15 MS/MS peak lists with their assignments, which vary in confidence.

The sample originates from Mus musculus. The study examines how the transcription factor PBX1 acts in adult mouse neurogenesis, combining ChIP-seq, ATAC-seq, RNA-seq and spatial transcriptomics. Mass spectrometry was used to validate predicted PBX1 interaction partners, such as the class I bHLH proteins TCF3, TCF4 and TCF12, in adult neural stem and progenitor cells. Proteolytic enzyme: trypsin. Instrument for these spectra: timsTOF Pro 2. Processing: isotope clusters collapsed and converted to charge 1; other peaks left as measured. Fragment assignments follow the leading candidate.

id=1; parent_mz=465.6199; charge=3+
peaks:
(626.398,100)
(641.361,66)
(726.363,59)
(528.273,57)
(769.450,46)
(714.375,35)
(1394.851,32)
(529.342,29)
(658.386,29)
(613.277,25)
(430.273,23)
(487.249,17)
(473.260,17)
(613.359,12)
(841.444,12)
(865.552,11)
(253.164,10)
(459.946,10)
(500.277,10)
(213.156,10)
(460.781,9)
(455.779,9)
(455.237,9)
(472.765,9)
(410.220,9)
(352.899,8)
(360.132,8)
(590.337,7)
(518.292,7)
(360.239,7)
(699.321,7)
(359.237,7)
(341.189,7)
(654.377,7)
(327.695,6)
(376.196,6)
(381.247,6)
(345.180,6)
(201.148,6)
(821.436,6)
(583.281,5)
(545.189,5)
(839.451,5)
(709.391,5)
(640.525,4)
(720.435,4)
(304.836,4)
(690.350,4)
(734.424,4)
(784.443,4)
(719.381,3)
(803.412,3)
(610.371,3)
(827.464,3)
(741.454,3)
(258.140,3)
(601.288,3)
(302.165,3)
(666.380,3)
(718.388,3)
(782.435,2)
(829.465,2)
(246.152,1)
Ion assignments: 246.152 (y2 +AR) | 359.237 (y3 +L) | 430.273 (y4 +A) | 529.342 (y5 +V) | 626.398 (y6 +P) | 528.273 (b4) | 641.361 (b5 +L) | 769.450 (b6 +K) | 253.164 (b2-NH3) | 500.277 (a4) | 613.359 (a5) | 741.454 (a6) | 459.946 (p-NH3+++) | 381.247 (internal PVAL)
Best hit: LREELKPVALAR
P(correct): 0.99
Could also be: none found
PTMs: none
Calculated mass: 1393.8405 Da
Backbone bonds with an ion: 7 of 11
Protein's organism: Mus musculus
Precursor neutral mass: 1393.838 Da
Order taken from the database: L1-E4, A11-R12

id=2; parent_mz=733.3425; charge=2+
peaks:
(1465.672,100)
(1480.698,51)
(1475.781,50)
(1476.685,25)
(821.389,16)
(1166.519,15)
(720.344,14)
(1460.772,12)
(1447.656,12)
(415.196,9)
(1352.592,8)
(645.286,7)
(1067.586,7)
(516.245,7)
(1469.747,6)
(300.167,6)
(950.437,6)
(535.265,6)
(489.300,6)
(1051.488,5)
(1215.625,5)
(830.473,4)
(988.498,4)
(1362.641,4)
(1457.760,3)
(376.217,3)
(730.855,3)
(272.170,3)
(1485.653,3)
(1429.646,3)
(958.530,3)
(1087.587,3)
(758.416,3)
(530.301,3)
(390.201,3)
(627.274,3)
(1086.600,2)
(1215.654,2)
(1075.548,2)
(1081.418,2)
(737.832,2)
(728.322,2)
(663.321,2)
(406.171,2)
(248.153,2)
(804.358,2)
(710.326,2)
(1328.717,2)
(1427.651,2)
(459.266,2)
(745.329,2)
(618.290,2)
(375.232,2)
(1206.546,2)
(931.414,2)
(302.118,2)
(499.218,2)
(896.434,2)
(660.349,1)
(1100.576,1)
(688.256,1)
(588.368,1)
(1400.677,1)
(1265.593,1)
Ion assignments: 375.232 (y3 +ISR) | 535.265 (y4 +C(cam)) | 663.321 (y5 +Q) | 720.344 (y6 +G) | 821.389 (y7 +T) | 950.437 (y8 +E) | 1051.488 (y9 +T) | 1166.519 (y10 +D) | 1352.592 (y11 +W) | 300.167 (b2 +LW) | 415.196 (b3 +D) | 516.245 (b4 +T) | 645.286 (b5 +E) | 931.414 (b8 +TGQ) | 804.358 (y7-NH3) | 627.274 (b5-H2O) | 728.322 (b6-H2O) | 1465.672 (p)
Best hit: LWDTETGQC(cam)ISR
P(correct): 0.99
Could also be: none found
PTMs: carbamidomethylation on C9
Calculated mass: 1464.6667 Da
Backbone bonds with an ion: 9 of 11
Protein's organism: Mus musculus
Precursor neutral mass: 1464.670 Da
Order taken from the database: I10-R12

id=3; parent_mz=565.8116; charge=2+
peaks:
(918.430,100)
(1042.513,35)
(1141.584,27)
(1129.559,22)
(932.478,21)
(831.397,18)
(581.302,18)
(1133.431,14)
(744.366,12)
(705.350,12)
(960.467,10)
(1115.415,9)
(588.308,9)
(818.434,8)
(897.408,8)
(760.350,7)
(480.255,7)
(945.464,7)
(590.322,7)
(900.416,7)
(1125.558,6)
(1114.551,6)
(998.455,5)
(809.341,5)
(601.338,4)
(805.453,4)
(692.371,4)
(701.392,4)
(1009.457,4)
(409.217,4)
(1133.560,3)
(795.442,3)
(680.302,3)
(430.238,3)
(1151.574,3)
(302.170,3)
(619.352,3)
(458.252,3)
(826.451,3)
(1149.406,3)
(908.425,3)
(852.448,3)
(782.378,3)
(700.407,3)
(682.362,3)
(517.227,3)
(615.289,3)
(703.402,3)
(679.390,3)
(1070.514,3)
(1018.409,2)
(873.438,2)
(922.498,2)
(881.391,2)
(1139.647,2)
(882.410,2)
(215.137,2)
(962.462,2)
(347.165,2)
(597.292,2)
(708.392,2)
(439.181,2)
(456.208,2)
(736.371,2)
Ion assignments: 590.322 (y5) | 705.350 (y6 +D) | 818.434 (y7 +I) | 932.478 (y8 +N)
Best hit: VVNIDTNSLR
P(correct): 0.90
Could also be: none found
PTMs: none
Calculated mass: 1129.6091 Da
Backbone bonds with an ion: 4 of 9
Protein's organism: Mus musculus
Precursor neutral mass: 1129.609 Da
Order taken from the database: T6-R10

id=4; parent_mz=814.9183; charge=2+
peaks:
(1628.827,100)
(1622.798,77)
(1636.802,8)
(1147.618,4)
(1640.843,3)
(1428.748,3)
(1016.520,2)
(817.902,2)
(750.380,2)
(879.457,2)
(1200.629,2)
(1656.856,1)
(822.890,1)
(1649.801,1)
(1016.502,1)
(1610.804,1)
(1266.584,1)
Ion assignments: 879.457 (y9) | 1016.520 (y10 +H) | 1200.629 (y12 +AL) | 1428.748 (y14 +VE) | 750.380 (b7) | 1266.584 (b13-H2O) | 1628.827 (p)
Best hit: AEVEALHSSGMTAVVK
P(correct): 0.90
Could also be: none found
PTMs: none
Calculated mass: 1627.8240 Da
Backbone bonds with an ion: 4 of 15
Protein's organism: Mus musculus
Precursor neutral mass: 1627.822 Da
Order taken from the database: A1-E2, V3-E4, A5-L6, S8-K16

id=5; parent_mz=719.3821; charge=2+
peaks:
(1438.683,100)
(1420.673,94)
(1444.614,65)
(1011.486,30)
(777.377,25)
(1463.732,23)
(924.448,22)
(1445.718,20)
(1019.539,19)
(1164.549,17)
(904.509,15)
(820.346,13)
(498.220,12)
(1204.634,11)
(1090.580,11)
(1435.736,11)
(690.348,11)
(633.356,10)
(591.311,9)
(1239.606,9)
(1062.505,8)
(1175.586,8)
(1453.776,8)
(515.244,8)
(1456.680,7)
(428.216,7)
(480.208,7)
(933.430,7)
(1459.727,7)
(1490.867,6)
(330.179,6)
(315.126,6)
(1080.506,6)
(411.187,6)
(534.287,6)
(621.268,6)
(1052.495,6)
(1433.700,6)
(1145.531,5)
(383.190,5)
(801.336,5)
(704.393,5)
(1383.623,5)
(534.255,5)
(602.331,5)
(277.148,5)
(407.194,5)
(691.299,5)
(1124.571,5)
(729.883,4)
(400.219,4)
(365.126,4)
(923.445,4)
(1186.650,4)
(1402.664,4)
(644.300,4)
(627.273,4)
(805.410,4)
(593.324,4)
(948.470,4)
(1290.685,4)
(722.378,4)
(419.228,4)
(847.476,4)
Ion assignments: 534.287 (y5) | 633.356 (y6 +V) | 904.509 (y9 +GTI) | 1019.539 (y10 +D) | 1090.580 (y11 +A) | 602.331 (y12++ +L) | 1290.685 (y13 +S) | 419.228 (b4) | 534.255 (b5 +D) | 805.410 (b8 +GTI) | 593.324 (y12-H2O++) | 330.179 (b3-H2O)
Best hit: FSLADGTIVSAQTK
P(correct): 0.90
Could also be: none found
PTMs: none
Calculated mass: 1436.7511 Da
Backbone bonds with an ion: 7 of 13
Protein's organism: Mus musculus
Precursor neutral mass: 1436.750 Da
Order taken from the database: G6-I8, S10-K14

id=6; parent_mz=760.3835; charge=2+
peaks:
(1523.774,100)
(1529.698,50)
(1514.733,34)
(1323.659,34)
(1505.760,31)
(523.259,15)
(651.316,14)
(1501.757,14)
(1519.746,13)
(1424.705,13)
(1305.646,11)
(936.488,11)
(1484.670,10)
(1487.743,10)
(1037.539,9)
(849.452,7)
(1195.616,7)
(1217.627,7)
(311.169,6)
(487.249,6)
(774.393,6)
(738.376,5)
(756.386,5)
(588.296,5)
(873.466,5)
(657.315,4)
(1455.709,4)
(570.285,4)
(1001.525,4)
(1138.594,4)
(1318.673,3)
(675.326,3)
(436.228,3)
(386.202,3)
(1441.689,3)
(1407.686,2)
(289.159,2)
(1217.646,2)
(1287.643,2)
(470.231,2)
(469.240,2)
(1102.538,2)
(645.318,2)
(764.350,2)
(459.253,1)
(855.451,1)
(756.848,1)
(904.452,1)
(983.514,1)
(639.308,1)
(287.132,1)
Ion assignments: 936.488 (y9) | 1217.646 (y12 +PSP) | 1318.673 (y13 +T)
Best hit: SNTPSPLNLSSTSSK
P(correct): 0.60
Could also be: something else (confidence 0.40)
Precursor neutral mass: 1518.752 Da

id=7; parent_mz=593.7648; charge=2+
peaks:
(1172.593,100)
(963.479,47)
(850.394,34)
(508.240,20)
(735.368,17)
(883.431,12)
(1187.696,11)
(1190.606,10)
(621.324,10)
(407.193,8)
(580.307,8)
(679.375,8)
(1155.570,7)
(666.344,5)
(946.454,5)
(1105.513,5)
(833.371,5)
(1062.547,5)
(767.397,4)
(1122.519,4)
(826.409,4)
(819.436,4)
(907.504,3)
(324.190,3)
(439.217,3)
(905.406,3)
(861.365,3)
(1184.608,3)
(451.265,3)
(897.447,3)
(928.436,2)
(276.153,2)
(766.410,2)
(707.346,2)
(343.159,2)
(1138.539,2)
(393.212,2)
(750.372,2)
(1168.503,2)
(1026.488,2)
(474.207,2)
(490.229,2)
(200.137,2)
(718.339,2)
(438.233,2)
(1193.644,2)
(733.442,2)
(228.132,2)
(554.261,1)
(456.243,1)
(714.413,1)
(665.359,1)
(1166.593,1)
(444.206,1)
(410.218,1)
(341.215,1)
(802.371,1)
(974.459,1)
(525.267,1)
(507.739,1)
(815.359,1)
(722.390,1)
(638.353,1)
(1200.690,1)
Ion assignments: 451.265 (y3 +YLR) | 580.307 (y4 +E) | 679.375 (y5 +V) | 826.409 (y6 +M(ox)) | 883.431 (y7 +G) | 507.739 (y8++ +M) | 819.436 (y7-CH4SO)
Best hit: DGMGM(ox)VEYLR
P(correct): 0.90
Could also be: none found
PTMs: oxidation on M5
Calculated mass: 1185.5158 Da
Backbone bonds with an ion: 6 of 9
Protein's organism: Mus musculus
Precursor neutral mass: 1185.515 Da
Order taken from the database: D1-G2, Y8-R10

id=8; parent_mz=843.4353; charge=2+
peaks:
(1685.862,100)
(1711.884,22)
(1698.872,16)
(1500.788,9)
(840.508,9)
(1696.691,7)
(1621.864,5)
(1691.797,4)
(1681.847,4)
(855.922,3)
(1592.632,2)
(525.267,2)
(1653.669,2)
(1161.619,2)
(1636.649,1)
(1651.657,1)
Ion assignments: 1161.619 (y10) | 1500.788 (y13 +PLE) | 525.267 (b5) | 1685.862 (p)
Best hit: GQPLEPKVYTM(ox)GPPR
P(correct): 0.60
Could also be: something else (confidence 0.40)
Precursor neutral mass: 1684.856 Da

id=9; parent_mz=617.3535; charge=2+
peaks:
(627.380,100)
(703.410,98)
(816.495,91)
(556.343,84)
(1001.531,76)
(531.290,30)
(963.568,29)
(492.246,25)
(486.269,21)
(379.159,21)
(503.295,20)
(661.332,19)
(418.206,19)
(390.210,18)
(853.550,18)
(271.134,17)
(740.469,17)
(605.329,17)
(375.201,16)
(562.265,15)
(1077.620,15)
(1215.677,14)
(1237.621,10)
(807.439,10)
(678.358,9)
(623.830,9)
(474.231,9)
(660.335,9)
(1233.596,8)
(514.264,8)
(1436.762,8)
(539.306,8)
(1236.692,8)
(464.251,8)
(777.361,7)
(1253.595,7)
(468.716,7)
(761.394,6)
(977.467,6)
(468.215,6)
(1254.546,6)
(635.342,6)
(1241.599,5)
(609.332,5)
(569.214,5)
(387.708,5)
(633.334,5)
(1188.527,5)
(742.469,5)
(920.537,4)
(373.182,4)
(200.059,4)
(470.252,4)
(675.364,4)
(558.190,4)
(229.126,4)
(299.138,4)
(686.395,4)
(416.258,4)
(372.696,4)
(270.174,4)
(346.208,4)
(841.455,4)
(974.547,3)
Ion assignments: 346.208 (y3 +QAK) | 556.343 (y5 +PI) | 703.410 (y6 +F) | 816.495 (y7 +L) | 963.568 (y8 +F) | 539.306 (y9++ +N) | 418.206 (b4) | 531.290 (b5 +L) | 678.358 (b6 +F) | 514.264 (b5-NH3) | 661.332 (b6-NH3) | 390.210 (a4) | 503.295 (a5) | 375.201 (internal NFL) | 486.269 (internal FPIQ)
Best hit: GVNFLFPIQAK
P(correct): 0.99
Could also be: none found
PTMs: none
Calculated mass: 1232.6917 Da
Backbone bonds with an ion: 6 of 10
Protein's organism: Mus musculus
Precursor neutral mass: 1232.692 Da
Order taken from the database: G1-V2, P7-I8, Q9-K11

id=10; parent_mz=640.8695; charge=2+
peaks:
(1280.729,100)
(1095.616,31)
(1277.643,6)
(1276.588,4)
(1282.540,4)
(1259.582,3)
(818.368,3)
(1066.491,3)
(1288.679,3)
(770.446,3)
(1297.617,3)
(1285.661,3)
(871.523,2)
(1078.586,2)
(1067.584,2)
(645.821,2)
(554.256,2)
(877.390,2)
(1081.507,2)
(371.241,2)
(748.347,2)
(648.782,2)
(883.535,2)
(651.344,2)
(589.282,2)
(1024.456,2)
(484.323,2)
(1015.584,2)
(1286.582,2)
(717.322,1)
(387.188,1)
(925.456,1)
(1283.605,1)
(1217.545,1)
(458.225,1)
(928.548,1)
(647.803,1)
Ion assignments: 371.241 (y3 +PVR) | 484.323 (y4 +L) | 770.446 (y7 +NTA) | 883.535 (y8 +L) | 1095.616 (y10 +PD) | 1078.586 (y10-NH3) | 1280.729 (p)
Best hit: GKPDLNTALPVR
P(correct): 0.90
Could also be: none found
PTMs: none
Calculated mass: 1279.7248 Da
Backbone bonds with an ion: 5 of 11
Protein's organism: Mus musculus
Precursor neutral mass: 1279.724 Da
Order taken from the database: G1-K2, P3-D4, N6-A8, P10-R12

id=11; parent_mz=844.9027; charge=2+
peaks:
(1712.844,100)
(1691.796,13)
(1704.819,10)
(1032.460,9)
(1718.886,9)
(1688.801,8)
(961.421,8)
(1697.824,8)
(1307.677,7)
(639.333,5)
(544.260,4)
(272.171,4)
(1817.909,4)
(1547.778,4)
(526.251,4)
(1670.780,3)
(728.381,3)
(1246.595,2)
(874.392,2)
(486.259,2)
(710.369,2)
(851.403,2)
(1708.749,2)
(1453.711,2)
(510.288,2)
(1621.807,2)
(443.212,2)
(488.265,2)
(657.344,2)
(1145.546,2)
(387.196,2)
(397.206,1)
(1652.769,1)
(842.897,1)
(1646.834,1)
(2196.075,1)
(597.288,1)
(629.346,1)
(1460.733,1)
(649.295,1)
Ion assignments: 272.171 (y2 +PR) | 387.196 (y3 +D) | 486.259 (y4 +V) | 874.392 (y8) | 961.421 (y9 +S) | 1032.460 (y10 +A) | 1145.546 (y11 +I) | 1246.595 (y12 +T) | 443.212 (b4) | 544.260 (b5 +T) | 657.344 (b6 +I) | 728.381 (b7 +A) | 526.251 (b5-H2O) | 639.333 (b6-H2O) | 710.369 (b7-H2O) | 629.346 (a6) | 1688.801 (p)
Best hit: ELAETIASDDGTVDPR
P(correct): 0.99
Could also be: none found
PTMs: none
Calculated mass: 1687.7901 Da
Backbone bonds with an ion: 8 of 15
Protein's organism: Mus musculus
Precursor neutral mass: 1687.791 Da
Order taken from the database: E1-E4, D9-T12, P15-R16

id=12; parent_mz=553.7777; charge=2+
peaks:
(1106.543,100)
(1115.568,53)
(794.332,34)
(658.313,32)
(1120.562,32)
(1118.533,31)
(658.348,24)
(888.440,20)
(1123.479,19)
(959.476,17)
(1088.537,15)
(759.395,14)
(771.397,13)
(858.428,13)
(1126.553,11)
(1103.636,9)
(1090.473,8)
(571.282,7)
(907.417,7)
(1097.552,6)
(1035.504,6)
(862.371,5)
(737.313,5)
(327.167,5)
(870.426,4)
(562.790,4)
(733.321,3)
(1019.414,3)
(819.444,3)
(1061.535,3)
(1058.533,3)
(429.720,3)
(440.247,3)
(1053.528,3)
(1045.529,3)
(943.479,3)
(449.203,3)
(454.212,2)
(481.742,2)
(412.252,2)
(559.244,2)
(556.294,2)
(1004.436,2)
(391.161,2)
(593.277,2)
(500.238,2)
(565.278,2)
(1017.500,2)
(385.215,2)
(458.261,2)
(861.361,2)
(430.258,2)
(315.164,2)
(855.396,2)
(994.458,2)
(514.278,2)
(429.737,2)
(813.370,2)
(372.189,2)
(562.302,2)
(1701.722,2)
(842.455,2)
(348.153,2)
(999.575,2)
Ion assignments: 658.348 (y5) | 759.395 (y6 +T) | 888.440 (y7 +E) | 1035.504 (y8 +F) | 348.153 (b3 +AFE) | 449.203 (b4 +T) | 870.426 (y7-H2O) | 1017.500 (y8-H2O) | 1106.543 (p)
Best hit: AFETPEEKR
P(correct): 0.90
Could also be: none found
PTMs: none
Calculated mass: 1105.5404 Da
Backbone bonds with an ion: 4 of 8
Protein's organism: Mus musculus
Precursor neutral mass: 1105.541 Da
Order taken from the database: P5-R9

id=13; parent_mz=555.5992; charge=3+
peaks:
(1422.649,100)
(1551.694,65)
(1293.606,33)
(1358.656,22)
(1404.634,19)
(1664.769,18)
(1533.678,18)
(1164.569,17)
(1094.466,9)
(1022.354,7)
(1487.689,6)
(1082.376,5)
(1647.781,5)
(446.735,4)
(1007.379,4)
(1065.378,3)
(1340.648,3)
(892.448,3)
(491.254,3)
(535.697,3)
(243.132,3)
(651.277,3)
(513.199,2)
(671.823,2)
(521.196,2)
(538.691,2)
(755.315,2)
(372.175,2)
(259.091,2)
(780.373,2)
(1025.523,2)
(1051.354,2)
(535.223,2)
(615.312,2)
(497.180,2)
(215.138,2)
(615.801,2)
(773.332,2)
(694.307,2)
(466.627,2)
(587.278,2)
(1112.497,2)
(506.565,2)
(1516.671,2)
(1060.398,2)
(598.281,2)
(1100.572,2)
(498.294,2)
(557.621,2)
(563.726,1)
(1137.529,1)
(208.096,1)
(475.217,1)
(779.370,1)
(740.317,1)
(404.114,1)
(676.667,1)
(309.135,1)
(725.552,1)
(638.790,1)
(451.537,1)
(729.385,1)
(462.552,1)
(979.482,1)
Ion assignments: 651.277 (y5) | 779.370 (y6 +K) | 892.448 (y7 +L) | 446.735 (y7++) | 979.482 (y8 +S) | 1164.569 (y10 +GQ) | 1293.606 (y11 +E) | 1422.649 (y12 +E) | 1551.694 (y13 +E) | 243.132 (b2 +LE) | 372.175 (b3 +E) | 773.332 (b7) | 587.278 (y5-CH4SO) | 1100.572 (y10-CH4SO) | 638.790 (y11-NH3++) | 1358.656 (y12-CH4SO) | 1404.634 (y12-H2O) | 1487.689 (y13-CH4SO) | 1533.678 (y13-H2O) | 755.315 (b7-H2O) | 215.138 (a2) | 1664.769 (p) | 259.091 (internal EE)
Best hit: LEEEGQSLKEEM(ox)AR
P(correct): 0.99
Could also be: none found
PTMs: oxidation on M12
Calculated mass: 1663.7723 Da
Backbone bonds with an ion: 8 of 13
Protein's organism: Mus musculus
Precursor neutral mass: 1663.776 Da
Order taken from the database: G5-Q6, E10-R14

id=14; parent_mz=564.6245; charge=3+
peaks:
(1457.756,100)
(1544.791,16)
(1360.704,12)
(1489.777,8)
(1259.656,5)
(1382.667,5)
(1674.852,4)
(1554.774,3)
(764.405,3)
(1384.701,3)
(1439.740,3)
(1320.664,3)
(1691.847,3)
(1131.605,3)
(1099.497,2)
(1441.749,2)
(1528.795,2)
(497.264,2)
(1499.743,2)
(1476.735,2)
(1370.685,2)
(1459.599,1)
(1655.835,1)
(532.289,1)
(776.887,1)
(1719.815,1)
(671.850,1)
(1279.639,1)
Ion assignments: 1131.605 (y10) | 1259.656 (y11 +Q) | 1360.704 (y12 +T) | 1457.756 (y13 +P) | 1544.791 (y14 +S) | 671.850 (y12-H2O++) | 1439.740 (y13-H2O) | 1691.847 (p)
Best hit: FSPTQDRPESSTVLK
P(correct): 0.90
Could also be: none found
PTMs: none
Calculated mass: 1690.8526 Da
Backbone bonds with an ion: 5 of 14
Protein's organism: Mus musculus
Precursor neutral mass: 1690.852 Da
Order taken from the database: D6-K15

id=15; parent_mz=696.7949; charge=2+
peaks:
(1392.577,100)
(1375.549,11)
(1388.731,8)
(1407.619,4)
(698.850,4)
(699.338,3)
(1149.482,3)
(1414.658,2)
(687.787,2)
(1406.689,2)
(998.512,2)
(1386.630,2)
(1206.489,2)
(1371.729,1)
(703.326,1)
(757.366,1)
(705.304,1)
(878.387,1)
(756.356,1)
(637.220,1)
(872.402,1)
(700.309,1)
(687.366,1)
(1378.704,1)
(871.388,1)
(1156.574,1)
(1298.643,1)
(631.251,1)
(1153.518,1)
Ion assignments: 756.356 (y6) | 871.388 (y7 +D) | 1149.482 (y9 +DY) | 1206.489 (y10 +G) | 637.220 (b5) | 687.787 (p-H2O++) | 1392.577 (p)
Best hit: WGDYDSHDIER
P(correct): 0.90
Could also be: none found
PTMs: none
Calculated mass: 1391.5742 Da
Backbone bonds with an ion: 4 of 10
Protein's organism: Mus musculus
Precursor neutral mass: 1391.575 Da
Order taken from the database: D3-Y4, S6-R11